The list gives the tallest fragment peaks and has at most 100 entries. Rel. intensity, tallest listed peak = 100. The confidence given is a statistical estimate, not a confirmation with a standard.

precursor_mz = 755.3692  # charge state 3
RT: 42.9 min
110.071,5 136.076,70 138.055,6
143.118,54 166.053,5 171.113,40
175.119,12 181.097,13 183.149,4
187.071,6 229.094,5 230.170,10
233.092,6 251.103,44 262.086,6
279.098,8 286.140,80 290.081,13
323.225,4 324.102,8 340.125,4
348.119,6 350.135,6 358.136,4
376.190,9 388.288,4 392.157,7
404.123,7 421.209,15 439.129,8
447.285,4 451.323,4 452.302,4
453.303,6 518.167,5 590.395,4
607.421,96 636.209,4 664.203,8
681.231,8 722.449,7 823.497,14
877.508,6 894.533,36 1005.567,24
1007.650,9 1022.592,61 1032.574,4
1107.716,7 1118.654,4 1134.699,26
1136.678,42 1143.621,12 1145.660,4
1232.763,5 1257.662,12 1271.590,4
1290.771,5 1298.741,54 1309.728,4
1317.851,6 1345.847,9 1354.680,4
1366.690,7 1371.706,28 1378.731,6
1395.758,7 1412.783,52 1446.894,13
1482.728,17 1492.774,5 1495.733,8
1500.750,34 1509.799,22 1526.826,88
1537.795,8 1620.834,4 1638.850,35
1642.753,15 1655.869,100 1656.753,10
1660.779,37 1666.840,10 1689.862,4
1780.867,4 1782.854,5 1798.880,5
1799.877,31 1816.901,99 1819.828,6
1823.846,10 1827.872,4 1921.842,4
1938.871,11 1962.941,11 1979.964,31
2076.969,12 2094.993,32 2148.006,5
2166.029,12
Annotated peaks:
| m/z | ion |
|---|---|
| 1655.869 | y11 |
| 607.421 | y2 |
| 1526.826 | y10 |
| 286.140 | b3 |
| 136.076 | imm Y |
| 1022.592 | y6 |
| 1298.741 | y8 |
| 143.118 | a2 |
| 1412.783 | y9 |
| 251.103 | internal-DY-CO |
| 171.113 | b2 |
| 894.533 | y5 |
| 1638.850 | y11-NH3 |
| 1005.567 | y6-NH3 |
| 1509.799 | y10-NH3 |
| 823.497 | y4 |
| 290.081 | internal-C[+57.0215]E |
| 2076.969 | y14-NH3 |
| 175.119 | y1 |
| 279.098 | internal-DY |
| 439.129 | internal-DYC[+57.0215] |
| 324.102 | internal-YC[+57.0215] |
| 404.123 | internal-C[+57.0215]EN |
| 392.157 | internal-NNY |
| 1395.758 | y9-NH3 |
| 722.449 | y3 |
| 262.086 | internal-C[+57.0215]E-CO |
| 877.508 | y5-NH3 |
| 350.135 | internal-ADY |
| 187.071 | internal-AD |
| 2148.006 | y15-NH3 |
| 1798.880 | y12-NH3 |
| 518.167 | internal-C[+57.0215]ENN |
| 229.094 | internal-NN |
| 1118.654 | y7-NH3 |
| 358.136 | internal-ENN |
| 590.395 | y2-NH3 |
| 340.125 | internal-ENN-H2O |
Suggested sequence: VADYC[+57.0215]ENNYIQATDK[+304.2071]R
ID confidence: 99%
PTMs: carbamidomethylation on C5 and a TMTpro tag on K15
Calculated monoisotopic mass: 2263.0864 Da
Mass error: -0.3 ppm
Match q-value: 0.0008
From protein: Abl interactor 1 (Abi1, Q9QZM5)

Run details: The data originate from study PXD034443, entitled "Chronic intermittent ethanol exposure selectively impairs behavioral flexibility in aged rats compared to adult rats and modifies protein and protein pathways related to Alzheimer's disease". Species sampled: Rattus norvegicus. Sample conditions: material: hippocampus; time: young adult (8 weeks old at start); tmt mix: ethanol gavage and water gavage rats; fraction: 11. Digestion protease: trypsin. Instrument: Q Exactive HF.